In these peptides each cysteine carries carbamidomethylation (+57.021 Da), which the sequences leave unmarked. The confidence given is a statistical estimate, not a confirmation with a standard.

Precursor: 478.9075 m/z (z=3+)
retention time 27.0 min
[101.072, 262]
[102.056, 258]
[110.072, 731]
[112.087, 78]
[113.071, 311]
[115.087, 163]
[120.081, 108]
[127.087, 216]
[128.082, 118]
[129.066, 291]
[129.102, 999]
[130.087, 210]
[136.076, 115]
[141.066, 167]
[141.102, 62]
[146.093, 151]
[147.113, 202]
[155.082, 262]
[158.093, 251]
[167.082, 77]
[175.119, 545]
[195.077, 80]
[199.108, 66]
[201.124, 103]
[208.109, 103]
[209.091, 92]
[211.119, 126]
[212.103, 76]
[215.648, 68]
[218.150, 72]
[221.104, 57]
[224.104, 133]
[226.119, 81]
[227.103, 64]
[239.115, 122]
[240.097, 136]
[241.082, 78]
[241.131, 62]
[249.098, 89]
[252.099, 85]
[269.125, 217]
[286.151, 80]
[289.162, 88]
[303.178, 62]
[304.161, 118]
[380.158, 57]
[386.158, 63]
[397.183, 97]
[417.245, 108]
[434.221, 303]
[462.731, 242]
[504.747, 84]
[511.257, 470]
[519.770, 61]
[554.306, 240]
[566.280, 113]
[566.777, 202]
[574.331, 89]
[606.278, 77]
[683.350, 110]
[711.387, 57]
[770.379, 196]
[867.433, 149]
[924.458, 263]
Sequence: RQ[+0.9840]QPGPSEHIER
Certainty: high, 90%
Lower-ranked matches: nothing close
Bonds covered: 9 of 11; Organism: Homo sapiens
Peak identities: imm. H 110.072, y1 175.119, b4 511.257, y7++ 434.221, y8 924.458, imm. Q 101.072, int(PG) 155.082, imm. E 102.056, y1-NH3 158.093, y8++ 462.731, y4 554.306, b2-NH3 269.125, int(PG-CO) 127.087, y10-NH3++ 566.777, y6 770.379, y7 867.433, y2 304.161, b10++ 566.280, y5 683.350, y3 417.245, b3-NH3 397.183, int(QP) 226.119, b2 286.151, imm. R-NH3 112.087

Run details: The sample comes from Homo sapiens. Digest: trypsin. Fragmentation method: HCD.